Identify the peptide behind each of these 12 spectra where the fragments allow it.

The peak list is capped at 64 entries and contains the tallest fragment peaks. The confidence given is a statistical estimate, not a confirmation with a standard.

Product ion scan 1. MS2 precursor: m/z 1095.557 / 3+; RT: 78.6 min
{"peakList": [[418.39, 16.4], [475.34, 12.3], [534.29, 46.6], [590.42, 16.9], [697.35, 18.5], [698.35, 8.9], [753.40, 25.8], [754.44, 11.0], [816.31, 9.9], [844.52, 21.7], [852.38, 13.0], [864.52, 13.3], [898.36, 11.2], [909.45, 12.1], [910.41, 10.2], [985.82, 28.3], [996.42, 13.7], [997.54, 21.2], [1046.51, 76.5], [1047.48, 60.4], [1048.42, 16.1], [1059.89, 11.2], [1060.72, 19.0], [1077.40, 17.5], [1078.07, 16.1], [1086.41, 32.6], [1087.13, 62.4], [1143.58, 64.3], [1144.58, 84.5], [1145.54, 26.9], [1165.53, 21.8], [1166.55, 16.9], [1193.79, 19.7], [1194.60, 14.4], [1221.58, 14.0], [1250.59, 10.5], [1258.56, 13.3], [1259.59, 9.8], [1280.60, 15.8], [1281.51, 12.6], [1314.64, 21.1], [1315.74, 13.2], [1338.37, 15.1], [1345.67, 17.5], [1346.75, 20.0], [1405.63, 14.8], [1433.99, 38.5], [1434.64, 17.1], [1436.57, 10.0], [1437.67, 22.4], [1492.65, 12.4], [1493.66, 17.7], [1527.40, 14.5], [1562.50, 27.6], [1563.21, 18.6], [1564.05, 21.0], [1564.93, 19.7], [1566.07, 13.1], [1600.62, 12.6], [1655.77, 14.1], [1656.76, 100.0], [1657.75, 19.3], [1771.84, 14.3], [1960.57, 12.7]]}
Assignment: (tmtpro)-IGPPSSPSATDK(tmtpro)EEN(deam)PAVLAENC(mmts)FR
Assignment confidence: likely
Assignments:
y7	898.36
y8	997.54
y10	1165.53
y11	1280.60
y14^2+	985.82
y17^3+	753.40
y19^2+	1221.58
y23^2+	1405.63
y24^2+	1433.99
b1	418.39
b2	475.34
b11	1314.64
b15^2+	1060.72
b17^2+	1144.58
b19^2+	1250.59
y10 isotope	1166.55
y11 isotope	1281.51
b11 isotope	1315.74

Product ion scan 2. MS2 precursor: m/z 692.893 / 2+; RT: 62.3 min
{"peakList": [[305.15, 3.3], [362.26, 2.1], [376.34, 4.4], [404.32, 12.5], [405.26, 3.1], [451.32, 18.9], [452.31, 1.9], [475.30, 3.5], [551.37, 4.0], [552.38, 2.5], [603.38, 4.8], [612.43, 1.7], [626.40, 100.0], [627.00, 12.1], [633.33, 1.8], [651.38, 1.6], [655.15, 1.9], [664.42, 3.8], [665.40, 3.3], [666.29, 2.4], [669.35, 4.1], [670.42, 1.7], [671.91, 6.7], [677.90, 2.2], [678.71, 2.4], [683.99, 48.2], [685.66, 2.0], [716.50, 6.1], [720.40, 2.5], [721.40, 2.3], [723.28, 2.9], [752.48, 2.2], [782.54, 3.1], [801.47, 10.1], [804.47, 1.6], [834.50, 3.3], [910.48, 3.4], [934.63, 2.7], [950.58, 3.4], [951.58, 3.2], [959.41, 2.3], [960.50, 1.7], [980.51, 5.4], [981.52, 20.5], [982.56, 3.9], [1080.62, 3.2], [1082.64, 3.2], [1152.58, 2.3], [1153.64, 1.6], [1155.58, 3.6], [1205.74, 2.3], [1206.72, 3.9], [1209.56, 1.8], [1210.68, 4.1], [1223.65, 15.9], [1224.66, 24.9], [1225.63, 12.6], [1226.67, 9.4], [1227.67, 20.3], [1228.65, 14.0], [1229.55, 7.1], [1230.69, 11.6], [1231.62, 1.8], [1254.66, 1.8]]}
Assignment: (tmtpro)-VFLSAQMQR isolated at M+1
Assignment confidence: likely
Assignments:
y6	720.40
y8	980.51
b1	404.32
b2	551.37
b3	664.42
b6	950.58
b5-H2O	804.47
a1	376.34
b1 isotope	405.26

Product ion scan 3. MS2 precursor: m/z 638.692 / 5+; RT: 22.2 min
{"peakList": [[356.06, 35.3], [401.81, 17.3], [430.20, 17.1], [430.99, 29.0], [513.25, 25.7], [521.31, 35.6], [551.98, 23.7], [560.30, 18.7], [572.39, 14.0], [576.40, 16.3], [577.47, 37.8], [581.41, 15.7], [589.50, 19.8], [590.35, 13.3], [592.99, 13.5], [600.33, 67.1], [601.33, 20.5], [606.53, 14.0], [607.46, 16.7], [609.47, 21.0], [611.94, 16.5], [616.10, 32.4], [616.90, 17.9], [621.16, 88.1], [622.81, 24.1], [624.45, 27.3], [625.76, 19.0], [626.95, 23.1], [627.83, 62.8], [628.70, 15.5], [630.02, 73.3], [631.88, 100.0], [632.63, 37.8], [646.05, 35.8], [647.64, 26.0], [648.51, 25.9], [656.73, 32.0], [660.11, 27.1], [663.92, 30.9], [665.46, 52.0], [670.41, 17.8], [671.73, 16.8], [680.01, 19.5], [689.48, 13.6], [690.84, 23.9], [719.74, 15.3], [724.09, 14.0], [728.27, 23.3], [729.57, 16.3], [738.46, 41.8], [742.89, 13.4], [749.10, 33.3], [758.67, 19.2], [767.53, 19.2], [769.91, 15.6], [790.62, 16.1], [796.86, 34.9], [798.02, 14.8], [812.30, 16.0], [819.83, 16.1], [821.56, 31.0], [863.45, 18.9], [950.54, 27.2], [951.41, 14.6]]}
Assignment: (tmtpro)-SEQH(ox)GSSSGLSSSYGQHGSGSHQSSGHGR
Assignment confidence: possible
Assignments:
y5	513.25
y6	600.33
y7	728.27
y12^2+	577.47
y15^2+	738.46
y16^2+	819.83
y17^2+	863.45
y25^3+	796.86
b2	521.31
b4^2+	401.81
b5^2+	430.20
b9^2+	589.50
b11^2+	689.48
b22^3+	821.56
b10^2+ or y13^2+	646.05
y19^2+ or b16^2+	950.54
y6 isotope	601.33

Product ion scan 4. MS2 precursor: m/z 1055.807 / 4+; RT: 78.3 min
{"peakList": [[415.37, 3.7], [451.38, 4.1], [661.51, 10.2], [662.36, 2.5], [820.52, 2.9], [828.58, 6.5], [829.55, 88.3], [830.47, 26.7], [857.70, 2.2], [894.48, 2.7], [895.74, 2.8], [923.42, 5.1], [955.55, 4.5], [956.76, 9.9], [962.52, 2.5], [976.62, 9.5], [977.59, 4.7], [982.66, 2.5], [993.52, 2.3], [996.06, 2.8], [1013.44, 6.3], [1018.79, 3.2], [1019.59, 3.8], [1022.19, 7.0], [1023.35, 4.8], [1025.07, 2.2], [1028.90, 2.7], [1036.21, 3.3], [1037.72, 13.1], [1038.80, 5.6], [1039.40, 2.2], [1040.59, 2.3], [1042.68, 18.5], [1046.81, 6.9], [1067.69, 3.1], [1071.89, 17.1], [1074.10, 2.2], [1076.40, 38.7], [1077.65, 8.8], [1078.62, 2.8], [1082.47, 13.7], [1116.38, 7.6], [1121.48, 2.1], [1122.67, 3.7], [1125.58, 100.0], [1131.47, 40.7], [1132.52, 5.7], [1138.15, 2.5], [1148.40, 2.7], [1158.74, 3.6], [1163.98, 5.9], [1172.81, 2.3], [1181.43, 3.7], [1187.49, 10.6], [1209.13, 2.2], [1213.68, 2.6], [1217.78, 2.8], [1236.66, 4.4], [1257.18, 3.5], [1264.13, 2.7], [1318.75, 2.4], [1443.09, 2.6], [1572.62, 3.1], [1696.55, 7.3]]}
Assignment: (tmtpro)-FQDH(ox)QDHALLLSTTDVPASESATVTSATFPAPIK(tmtpro)
Assignment confidence: unlikely
Close rivals: (tmtpro)-FQDHQDH(ox)ALLLSTTDVPASESATVTSATFPAPIK(tmtpro) [unlikely]
Same sequence; the site is what is uncertain.
Assignments (top candidate):
y1	451.38
y3	661.51
y5	829.55
y5^2+	415.37
y6	976.62
y7	1077.65
b15^2+	1022.19
b16^2+	1071.89
b29^2+	1696.55
b29^3+	1131.47
b31^3+	1187.49
y9-H2O	1217.78
y10-H2O	1318.75
y20-H2O^2+	1138.15
b27-H2O^3+	1042.68
y29-H2O^3+ or b28-H2O^3+	1076.40
y29^3+ or b28^3+	1082.47
y3 isotope	662.36
y6 isotope	977.59
y7 isotope	1078.62

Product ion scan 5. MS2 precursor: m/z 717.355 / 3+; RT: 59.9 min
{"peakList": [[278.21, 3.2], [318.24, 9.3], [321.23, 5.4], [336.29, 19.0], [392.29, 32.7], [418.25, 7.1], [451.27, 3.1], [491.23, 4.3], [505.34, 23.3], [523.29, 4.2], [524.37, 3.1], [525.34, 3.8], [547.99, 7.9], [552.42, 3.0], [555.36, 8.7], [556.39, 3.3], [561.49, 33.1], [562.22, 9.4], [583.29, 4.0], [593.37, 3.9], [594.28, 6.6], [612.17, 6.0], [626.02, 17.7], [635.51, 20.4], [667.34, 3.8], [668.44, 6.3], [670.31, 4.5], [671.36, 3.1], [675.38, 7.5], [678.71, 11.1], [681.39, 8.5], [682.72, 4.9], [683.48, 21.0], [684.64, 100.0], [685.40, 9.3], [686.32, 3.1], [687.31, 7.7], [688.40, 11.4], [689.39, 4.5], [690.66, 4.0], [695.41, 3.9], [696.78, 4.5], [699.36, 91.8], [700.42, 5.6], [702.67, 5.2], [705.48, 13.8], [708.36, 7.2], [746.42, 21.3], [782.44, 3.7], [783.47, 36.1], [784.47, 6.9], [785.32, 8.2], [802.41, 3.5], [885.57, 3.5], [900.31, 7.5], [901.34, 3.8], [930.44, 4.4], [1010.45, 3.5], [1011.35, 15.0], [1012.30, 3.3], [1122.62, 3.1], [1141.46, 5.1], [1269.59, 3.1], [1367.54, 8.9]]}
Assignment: (tmtpro)-IHIDPEIQDGS(ph)PTTSR
Assignment confidence: probable
Assignments:
y5	561.49
y7	785.32
y8	900.31
y10	1141.46
y12	1367.54
b1	418.25
b2	555.36
b2^2+	278.21
b3	668.44
b4	783.47
b4^2+	392.29
b6^2+	505.34
b7	1122.62
b8^2+	626.02
b9^2+	683.48
y7-H3PO4	687.31
y8-H3PO4	802.41
y9-H3PO4	930.44
y9-NH3	1011.35
y12-H3PO4	1269.59
b11-H3PO4^2+	746.42
y10-H2O^2+ or b7^2+	562.22
y12-H3PO4^2+ or y11^2+	635.51
b2 isotope	556.39
b4 isotope	784.47
y8 isotope	901.34
y9-NH3 isotope	1012.30

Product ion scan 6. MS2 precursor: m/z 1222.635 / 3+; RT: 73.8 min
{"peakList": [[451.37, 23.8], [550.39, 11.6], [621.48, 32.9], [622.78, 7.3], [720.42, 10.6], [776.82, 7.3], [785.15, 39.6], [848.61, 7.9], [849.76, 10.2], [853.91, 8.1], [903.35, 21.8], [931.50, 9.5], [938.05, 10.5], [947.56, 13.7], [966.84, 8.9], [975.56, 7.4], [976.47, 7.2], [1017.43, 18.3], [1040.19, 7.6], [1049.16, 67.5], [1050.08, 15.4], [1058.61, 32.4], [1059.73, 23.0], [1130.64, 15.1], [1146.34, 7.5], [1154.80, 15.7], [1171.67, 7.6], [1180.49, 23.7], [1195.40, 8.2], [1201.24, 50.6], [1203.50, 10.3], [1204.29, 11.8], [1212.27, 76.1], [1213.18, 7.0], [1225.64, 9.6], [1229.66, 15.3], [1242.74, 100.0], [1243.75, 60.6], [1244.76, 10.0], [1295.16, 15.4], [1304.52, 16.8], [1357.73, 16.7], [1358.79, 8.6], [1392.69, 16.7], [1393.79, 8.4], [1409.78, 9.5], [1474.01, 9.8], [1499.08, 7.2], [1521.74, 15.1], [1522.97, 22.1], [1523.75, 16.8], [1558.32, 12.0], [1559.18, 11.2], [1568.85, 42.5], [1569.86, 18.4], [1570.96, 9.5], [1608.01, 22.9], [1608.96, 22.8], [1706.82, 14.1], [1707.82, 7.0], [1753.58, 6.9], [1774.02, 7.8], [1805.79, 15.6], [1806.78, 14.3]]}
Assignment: (tmtpro)-GLGHGAFGEVYEGQVSGM(ox)PNDPSPLQVAVK(tmtpro) isolated at M+1
Assignment confidence: possible
Close rivals: (tmtpro)-GLGHGAFGEVYEGQVSGM(ox)PN(deam)DPSPLQVAVK(tmtpro) [unlikely]
Either deamidation, or the instrument picked a heavier isotope.
Assignments (top candidate):
y1	451.37
y2	550.39
y3	621.48
y4	720.42
y5	848.61
y7	1058.61
y9	1242.74
y10	1357.73
y12	1568.85
y12^2+	785.15
y26^2+	1499.08
b9	1130.64
b10	1229.66
b11	1392.69
b12	1521.74
b14	1706.82
b14^2+	853.91
b15	1805.79
b15^2+	903.35
b17^2+	975.56
b18^2+	1049.16
b20^2+	1154.80
b21^2+	1212.27
b23^2+	1304.52
b27^2+	1522.97
b29^2+	1608.01
y9-NH3	1225.64
b16-H2O^2+	938.05
b18-H2O^2+	1040.19
b23-H2O^2+	1295.16
b21-NH3^2+ or b21-H2O^2+	1203.50
b28^2+ or y27-H2O^2+	1558.32
y7 isotope	1059.73
y9 isotope	1243.75
y10 isotope	1358.79
b11 isotope	1393.79
y12 isotope	1569.86
b14 isotope	1707.82
b15 isotope	1806.78

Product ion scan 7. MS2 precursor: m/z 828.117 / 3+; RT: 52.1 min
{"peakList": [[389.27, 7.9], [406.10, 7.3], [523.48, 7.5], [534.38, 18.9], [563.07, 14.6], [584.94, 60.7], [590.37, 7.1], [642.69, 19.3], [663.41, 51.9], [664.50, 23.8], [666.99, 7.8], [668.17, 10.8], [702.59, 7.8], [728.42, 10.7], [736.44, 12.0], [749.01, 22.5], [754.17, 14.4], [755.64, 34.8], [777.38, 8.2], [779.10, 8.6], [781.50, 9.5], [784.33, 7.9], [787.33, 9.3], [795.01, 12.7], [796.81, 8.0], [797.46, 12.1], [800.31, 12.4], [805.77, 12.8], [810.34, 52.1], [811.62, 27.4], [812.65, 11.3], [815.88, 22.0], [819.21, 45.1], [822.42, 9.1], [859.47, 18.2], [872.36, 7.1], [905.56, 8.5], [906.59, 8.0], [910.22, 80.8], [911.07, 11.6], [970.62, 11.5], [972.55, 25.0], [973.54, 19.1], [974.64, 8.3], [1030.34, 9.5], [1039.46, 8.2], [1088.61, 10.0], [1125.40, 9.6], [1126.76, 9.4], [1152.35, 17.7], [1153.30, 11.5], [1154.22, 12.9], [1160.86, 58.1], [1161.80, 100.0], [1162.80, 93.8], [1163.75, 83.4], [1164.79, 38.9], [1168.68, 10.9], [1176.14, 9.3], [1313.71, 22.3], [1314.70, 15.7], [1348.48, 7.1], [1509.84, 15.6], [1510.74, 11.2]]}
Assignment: (tmtpro)-TQEPVLPEDTTTEEK(tmtpro)R isolated at M+1
Assignment confidence: confident
Assignments:
y3	736.44
y7	1168.68
y7^2+	584.94
y8^2+	642.69
y10	1509.84
y10^2+	755.64
y13^2+	910.22
b1	406.10
b2	534.38
b3	663.41
b5	859.47
b6	972.55
b9	1313.71
b15^2+	1154.22
y2-NH3	590.37
b3 isotope	664.50
b6 isotope	973.54
b9 isotope	1314.70
y10 isotope	1510.74

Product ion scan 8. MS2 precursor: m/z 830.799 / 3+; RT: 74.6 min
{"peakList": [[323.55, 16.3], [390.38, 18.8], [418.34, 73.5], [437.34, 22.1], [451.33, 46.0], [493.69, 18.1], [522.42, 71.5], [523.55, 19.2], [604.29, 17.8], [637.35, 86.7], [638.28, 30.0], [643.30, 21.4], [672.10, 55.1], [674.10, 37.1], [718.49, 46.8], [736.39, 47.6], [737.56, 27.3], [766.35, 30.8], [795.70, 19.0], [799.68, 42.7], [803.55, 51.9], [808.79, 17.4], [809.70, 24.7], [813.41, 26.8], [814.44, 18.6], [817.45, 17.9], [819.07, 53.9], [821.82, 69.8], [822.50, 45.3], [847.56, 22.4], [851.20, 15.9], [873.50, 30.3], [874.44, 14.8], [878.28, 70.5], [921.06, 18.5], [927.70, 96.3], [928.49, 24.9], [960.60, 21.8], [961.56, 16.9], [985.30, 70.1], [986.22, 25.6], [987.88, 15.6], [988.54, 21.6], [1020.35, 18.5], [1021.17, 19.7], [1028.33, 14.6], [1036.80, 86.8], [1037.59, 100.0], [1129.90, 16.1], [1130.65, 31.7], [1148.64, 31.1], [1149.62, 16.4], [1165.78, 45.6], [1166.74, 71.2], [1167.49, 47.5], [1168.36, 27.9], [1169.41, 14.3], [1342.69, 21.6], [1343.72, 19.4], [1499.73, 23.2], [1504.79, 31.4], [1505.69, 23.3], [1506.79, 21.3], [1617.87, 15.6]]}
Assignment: (tmtpro)-LPQFGISTPGSDLHVN(deam)AK(tmtpro)
Assignment confidence: confident
Assignments:
y1	451.33
y2	522.42
y3	637.35
y4	736.39
y5	873.50
y5^2+	437.34
y10	1342.69
y10^2+	672.10
y12^2+	766.35
y13^2+	822.50
y14^2+	851.20
y16^2+	988.54
y17^2+	1036.80
b1	418.34
b3	643.30
b5	847.56
b6	960.60
b8	1148.64
b12	1504.79
b13	1617.87
b13^2+	809.70
b14^2+	878.28
b15^2+	927.70
b16^2+	985.30
b17^2+	1020.35
y4-H2O	718.49
y13-H2O^2+	813.41
b8-H2O	1130.65
a1	390.38
y2 isotope	523.55
y3 isotope	638.28
y4 isotope	737.56
y5 isotope	874.44
b6 isotope	961.56
b8 isotope	1149.62
y10 isotope	1343.72
b12 isotope	1505.69

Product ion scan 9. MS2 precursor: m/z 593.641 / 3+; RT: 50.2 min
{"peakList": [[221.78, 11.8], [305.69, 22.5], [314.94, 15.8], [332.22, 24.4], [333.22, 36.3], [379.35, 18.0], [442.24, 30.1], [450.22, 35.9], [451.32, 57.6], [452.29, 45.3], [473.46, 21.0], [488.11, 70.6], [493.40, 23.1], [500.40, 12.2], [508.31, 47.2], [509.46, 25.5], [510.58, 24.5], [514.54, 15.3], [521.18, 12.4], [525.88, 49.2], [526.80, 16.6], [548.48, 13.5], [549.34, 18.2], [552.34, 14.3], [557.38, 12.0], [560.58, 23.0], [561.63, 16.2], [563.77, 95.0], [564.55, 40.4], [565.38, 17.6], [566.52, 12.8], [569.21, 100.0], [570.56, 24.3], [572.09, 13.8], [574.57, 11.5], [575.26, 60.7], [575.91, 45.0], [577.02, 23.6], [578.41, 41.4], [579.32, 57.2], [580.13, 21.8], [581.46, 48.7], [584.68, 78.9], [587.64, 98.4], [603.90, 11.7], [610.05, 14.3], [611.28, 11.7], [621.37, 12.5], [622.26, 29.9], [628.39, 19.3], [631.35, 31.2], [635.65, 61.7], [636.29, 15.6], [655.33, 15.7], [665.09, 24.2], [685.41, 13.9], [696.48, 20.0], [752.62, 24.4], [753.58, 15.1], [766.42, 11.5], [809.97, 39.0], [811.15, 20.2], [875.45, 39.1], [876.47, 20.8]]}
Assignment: (tmtpro)-HVSFQDEDEIVR isolated at M+1
Assignment confidence: probable
Assignments:
y5	631.35
y7	875.45
y9^2+	575.91
b1	442.24
b1^2+	221.78
b3	628.39
b3^2+	314.94
b7^2+	574.57
b9^2+	696.48
precursor-H2O^3+	587.64
y7 isotope	876.47

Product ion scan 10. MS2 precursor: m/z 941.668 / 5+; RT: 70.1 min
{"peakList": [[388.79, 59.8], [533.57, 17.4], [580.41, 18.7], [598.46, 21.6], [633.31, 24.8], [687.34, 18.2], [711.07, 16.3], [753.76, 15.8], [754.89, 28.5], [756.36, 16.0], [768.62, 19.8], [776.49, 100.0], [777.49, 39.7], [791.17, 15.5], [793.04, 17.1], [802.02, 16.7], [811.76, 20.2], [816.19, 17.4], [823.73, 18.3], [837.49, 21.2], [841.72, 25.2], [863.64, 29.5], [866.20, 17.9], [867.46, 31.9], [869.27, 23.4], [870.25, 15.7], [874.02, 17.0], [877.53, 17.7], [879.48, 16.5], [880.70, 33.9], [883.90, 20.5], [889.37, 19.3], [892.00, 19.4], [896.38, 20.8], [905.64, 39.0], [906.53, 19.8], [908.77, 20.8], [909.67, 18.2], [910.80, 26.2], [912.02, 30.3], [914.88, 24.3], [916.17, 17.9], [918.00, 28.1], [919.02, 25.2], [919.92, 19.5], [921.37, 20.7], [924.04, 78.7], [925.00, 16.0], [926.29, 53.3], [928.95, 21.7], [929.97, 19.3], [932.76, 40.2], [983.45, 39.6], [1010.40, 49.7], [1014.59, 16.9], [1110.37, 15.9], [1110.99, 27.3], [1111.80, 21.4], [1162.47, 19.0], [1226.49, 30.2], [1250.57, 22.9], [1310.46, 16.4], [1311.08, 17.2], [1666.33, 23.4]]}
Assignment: (tmtpro)-EVTK(tmtpro)GPAESPDEGITTTEGEGEC(mmts)EQTPEELEPVEK(tmtpro) isolated at M+1
Assignment confidence: probable
Assignments:
y2	580.41
y4	776.49
y4^2+	388.79
y5	905.64
y9^2+	687.34
y11^2+	802.02
b8^2+	711.07
b14^2+	1010.40
b18^2+	1226.49
y4 isotope	777.49
y5 isotope	906.53

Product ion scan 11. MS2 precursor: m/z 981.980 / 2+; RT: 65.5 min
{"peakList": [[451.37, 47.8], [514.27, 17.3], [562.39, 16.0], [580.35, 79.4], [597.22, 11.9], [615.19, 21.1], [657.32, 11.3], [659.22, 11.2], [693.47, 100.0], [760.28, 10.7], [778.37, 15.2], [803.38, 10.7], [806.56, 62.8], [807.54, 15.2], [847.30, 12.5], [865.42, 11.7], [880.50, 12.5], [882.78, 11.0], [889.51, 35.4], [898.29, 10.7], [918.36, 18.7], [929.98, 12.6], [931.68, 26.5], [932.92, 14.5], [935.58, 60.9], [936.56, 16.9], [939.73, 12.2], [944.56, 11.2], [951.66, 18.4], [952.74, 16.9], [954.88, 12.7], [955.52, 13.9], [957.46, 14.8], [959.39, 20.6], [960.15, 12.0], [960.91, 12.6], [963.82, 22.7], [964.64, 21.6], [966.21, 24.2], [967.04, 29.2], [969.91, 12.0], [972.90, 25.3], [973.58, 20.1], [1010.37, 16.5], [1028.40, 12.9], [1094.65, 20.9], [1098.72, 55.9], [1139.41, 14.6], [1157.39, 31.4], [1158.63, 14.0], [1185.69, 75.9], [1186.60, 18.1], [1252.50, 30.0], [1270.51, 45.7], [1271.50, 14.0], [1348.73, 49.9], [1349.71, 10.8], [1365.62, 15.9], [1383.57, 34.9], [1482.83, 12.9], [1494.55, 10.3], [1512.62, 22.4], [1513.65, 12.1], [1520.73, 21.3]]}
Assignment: TPEDGDYSYEIIEK(tmtpro)
Assignment confidence: confident
Assignments:
y1	451.37
y2	580.35
y3	693.47
y4	806.56
y5	935.58
y6	1098.72
y7	1185.69
y8	1348.73
y10	1520.73
y13^2+	931.68
b6	615.19
b7	778.37
b8	865.42
b9	1028.40
b10	1157.39
b11	1270.51
b12	1383.57
b13	1512.62
y2-H2O	562.39
b6-H2O	597.22
b7-H2O	760.28
b8-H2O	847.30
b9-H2O	1010.37
b10-H2O	1139.41
b11-H2O	1252.50
b12-H2O	1365.62
b13-H2O	1494.55
precursor-H2O^2+	972.90
y4 isotope	807.54
y5 isotope	936.56
y7 isotope	1186.60
b11 isotope	1271.50
y8 isotope	1349.71
b13 isotope	1513.65

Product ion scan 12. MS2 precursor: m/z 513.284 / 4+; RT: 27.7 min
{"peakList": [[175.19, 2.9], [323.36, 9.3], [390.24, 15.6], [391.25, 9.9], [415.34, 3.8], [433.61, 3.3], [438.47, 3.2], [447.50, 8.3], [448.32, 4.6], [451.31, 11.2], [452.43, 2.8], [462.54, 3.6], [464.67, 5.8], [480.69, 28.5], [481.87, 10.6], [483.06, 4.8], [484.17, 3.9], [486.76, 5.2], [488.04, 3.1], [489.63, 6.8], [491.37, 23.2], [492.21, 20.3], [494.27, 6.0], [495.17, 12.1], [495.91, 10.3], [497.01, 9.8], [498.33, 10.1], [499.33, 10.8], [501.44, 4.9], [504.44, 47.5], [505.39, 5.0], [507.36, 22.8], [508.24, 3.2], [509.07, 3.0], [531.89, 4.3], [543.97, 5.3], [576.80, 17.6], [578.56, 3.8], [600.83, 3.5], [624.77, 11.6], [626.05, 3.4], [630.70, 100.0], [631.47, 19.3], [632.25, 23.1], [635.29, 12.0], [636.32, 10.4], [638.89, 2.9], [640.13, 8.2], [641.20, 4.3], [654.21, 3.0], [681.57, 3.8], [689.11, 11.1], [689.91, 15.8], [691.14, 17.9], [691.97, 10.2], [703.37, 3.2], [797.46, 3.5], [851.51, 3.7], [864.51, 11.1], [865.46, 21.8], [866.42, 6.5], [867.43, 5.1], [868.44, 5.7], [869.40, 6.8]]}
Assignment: not identified

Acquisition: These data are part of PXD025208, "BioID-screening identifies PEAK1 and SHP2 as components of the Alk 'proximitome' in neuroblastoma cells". The sample was sourced from Homo sapiens. The sample: strain: neuroblastoma cell line expressing inducible ALK-BirA*; material: cells; extract: streptavidin pull-down of biotinylated proteins. Digest: trypsin. Measured on Orbitrap Fusion Lumos (CID). Low-resolution MS/MS; allow 0.5 m/z on fragment masses.